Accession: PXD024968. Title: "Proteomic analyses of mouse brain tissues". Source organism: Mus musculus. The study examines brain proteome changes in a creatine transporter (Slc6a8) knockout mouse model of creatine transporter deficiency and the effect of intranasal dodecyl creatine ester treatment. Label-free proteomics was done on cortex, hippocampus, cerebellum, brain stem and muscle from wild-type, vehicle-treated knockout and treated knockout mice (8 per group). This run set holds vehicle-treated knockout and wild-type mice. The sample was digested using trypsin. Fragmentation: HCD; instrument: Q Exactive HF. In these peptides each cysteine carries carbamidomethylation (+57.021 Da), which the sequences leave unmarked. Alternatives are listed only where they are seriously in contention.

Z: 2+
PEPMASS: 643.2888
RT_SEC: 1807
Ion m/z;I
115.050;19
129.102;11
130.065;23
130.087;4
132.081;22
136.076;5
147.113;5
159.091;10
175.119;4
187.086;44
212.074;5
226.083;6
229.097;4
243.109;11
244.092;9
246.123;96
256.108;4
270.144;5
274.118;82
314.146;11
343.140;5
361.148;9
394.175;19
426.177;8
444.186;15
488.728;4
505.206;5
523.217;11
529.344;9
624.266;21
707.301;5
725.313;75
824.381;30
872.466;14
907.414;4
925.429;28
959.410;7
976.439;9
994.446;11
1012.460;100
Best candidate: SWSTVTTECSK
Confidence: 99%
Chemical formula: C53H84N14O21S
Theoretical neutral mass: 1284.5656 Da
Intensity explained: 72%
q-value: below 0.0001
From protein: Titin (Ttn, A2ASS6)
Protein positions: 21621-21631
Stretches of unproven order: S1-W2, C9-S10
Interpreted peaks: y1 147.113 | y3 394.175 | y4 523.217 | y5 624.266 | y6 725.313 | y7 824.381 | y8 925.429 | y9 1012.460 | b2 274.118 | b3 361.148 | y1-H2O 129.102 | y1-NH3 130.087 | y4-H2O 505.206 | y6-H2O 707.301 | y8-H2O 907.414 | y9-H2O 994.446 | b2-H2O 256.108 | b3-H2O 343.140 | b4-H2O 444.186 | a2 246.123 | imm W 159.091